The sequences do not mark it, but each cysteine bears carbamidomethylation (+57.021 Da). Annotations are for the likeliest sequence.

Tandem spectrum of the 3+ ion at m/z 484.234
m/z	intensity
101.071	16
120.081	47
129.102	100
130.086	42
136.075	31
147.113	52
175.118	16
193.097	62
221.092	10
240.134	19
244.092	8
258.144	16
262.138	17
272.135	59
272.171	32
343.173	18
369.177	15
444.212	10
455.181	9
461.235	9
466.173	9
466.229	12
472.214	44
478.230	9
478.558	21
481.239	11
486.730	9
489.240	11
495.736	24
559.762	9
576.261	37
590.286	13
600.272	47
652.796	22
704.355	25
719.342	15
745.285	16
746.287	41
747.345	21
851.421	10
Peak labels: Imm-Q 101.071, Imm-F 120.081, y1-H2O+ 129.102, y1-NH3+ 130.086, y1+ 147.113, int. DQ 244.092, y2+ 262.138, b2+ 272.135, b3+ 343.173, y4-NH3+ 444.212, y4+ 461.235, b4+ 472.214, precursor-H2O+++ 478.230, precursor-NH3+++ 478.558, y8-H2O++ 481.239, b8-H2O++ 486.730, b8++ 495.736, b9++ 559.762, y5+ 576.261, y10++ 590.286, b5+ 600.272, b11++ 652.796, y6+ 704.355, a6+ 719.342, b6+ 747.345, y7+ 851.421
Sequence: RN(deam)AEQFKDQADK (confidence 99%)
Modified residues: deamidation on N2
Monoisotopic mass: 1449.6848 Da
Bonds covered: 10 of 11
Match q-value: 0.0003
Protein: Myosin-9 (Myh9, Q8VDD5)
Location: 1856-1867
Measured neutral mass: 1449.680 Da
Residues whose order the peaks leave open: R1-N2

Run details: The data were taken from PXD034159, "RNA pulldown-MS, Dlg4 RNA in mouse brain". The sample material stems from Mus musculus. Sample details: material: brain lysate; extract: RNA pulldown eluate (biotin elution). Proteins were proteolysed with trypsin. Spectra from Q Exactive HF.